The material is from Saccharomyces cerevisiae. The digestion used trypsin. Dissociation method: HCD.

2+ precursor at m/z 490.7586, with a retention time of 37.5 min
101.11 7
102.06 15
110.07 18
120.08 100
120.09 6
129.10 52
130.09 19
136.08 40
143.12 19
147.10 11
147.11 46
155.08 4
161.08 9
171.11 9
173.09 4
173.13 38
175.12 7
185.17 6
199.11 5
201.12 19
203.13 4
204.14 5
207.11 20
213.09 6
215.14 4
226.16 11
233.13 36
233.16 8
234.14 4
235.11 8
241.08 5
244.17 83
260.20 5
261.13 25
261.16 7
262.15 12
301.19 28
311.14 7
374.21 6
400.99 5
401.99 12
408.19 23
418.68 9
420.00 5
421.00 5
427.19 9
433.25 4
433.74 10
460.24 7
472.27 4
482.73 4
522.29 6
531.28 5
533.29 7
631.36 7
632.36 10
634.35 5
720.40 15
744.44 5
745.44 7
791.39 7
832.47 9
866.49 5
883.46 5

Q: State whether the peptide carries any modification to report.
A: The answer is no.

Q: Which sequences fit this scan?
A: PYFITDPK
Confidence: confident

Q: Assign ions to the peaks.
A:
120.08 immonium F
244.17 y2
129.10 y1-H2O
147.11 y1
136.08 immonium Y
233.13 a2
261.13 b2
408.19 b3
130.09 y1-NH3
720.40 y6
226.16 y2-H2O
233.16 internal-FI-CO
101.11 immonium K
261.16 internal-FI
460.24 y4
311.14 internal-YF
213.09 internal-DP
883.46 y7
215.14 internal-IT